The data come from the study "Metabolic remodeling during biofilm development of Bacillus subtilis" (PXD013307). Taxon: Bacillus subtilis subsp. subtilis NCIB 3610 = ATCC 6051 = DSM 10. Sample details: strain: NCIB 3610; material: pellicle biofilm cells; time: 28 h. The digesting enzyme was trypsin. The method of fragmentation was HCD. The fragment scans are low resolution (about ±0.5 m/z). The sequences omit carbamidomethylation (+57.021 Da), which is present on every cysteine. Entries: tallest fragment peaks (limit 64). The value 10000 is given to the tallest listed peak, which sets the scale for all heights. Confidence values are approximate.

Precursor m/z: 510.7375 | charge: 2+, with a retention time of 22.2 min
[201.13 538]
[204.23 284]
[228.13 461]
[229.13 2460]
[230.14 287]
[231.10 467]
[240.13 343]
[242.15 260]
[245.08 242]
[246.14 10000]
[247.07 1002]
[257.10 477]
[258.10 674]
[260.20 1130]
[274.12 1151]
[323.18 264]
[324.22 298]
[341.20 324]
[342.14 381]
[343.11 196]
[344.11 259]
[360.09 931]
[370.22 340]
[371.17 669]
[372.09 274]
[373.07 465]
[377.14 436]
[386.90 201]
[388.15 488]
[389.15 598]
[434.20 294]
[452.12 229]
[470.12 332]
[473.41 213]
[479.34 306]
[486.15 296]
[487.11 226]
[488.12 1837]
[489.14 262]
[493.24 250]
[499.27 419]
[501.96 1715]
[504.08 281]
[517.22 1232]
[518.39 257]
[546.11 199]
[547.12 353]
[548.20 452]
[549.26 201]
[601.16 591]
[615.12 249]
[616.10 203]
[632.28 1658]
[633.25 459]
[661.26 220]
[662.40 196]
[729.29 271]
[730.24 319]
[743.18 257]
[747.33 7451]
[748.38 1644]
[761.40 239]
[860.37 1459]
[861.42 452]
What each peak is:
260.20  y2
388.15  y3
517.22  y4
632.28  y5
747.33  y6
860.37  y7
274.12  b2
389.15  b3
504.08  b4
633.25  b5
761.40  b6
242.15  y2-H2O
370.22  y3-H2O
499.27  y4-H2O
729.29  y6-H2O
486.15  b4-H2O
743.18  b6-H2O
246.14  a2
501.96  p-H2O^2+
518.39  y4 isotope
748.38  y6 isotope
861.42  y7 isotope
Top candidate: CLDDEQIK (99%)
Matched intensity: 63%; Bond coverage: 6 of 7; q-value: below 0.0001; Source protein: Probable nicotinate-nucleotide pyrophosphorylase [carboxylating] (nadC, P39666); Residues: 118-125